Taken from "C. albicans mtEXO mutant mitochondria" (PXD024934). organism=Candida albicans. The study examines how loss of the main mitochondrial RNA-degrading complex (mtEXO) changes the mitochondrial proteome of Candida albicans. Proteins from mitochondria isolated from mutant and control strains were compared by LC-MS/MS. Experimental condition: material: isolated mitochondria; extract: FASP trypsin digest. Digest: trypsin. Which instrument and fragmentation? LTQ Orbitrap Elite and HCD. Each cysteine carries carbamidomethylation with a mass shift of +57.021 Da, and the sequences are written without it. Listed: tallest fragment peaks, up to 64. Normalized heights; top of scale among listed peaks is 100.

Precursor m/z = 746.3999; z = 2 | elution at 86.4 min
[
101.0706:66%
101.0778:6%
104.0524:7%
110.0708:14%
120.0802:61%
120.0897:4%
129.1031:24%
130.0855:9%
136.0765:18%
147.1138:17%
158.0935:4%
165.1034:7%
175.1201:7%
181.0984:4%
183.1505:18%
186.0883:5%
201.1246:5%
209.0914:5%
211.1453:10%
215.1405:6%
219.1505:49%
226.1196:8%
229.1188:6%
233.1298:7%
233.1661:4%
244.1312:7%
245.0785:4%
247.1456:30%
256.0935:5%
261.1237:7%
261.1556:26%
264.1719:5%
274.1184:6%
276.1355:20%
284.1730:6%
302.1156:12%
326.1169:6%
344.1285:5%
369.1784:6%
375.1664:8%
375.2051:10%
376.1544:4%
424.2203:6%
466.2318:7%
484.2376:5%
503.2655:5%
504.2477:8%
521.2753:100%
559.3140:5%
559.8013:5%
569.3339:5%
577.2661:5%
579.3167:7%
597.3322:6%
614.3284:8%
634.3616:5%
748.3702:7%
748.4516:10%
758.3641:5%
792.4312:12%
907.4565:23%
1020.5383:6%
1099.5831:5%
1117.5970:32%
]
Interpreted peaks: 147.1138 -> y1; 261.1556 -> y2; 424.2203 -> y3; 521.2753 -> y4; 634.3616 -> y5; 792.4312 -> y7; 907.4565 -> y8; 1020.5383 -> y9; 1117.5970 -> y10; 247.1456 -> b2; 375.2051 -> b3; 129.1031 -> y1-18; 130.0855 -> y1-17; 244.1312 -> y2-17; 503.2655 -> y4-18; 504.2477 -> y4-17; 1099.5831 -> y10-18; 614.3284 -> y11-18^2; 219.1505 -> a2; 183.1505 -> internal PL-28; 201.1246 -> internal LN[Deamidated]-28; 211.1453 -> internal PL; 215.1405 -> internal TI; 226.1196 -> internal QP; 229.1188 -> internal LN[Deamidated]; 233.1298 -> internal PY-28; 261.1237 -> internal PY; 276.1355 -> internal FQ; 375.1664 -> internal PYN; 597.3322 -> internal PLN[Deamidated]GTI; 101.0706 -> Imm-Q; 120.0802 -> Imm-F; 136.0765 -> Imm-Y
Possible peptides: {"VFQPLN[Deamidated]GTIPYNK": "99%"}
Intensity explained: 77%
Protein match: Translation elongation factor EF1B gamma (CAM1, A0A1D8PKC3)
Residues: 106-118
Taxon: Candida albicans
Observed mass: 1490.785 Da
Order taken from the database: V1-F2, G7-T8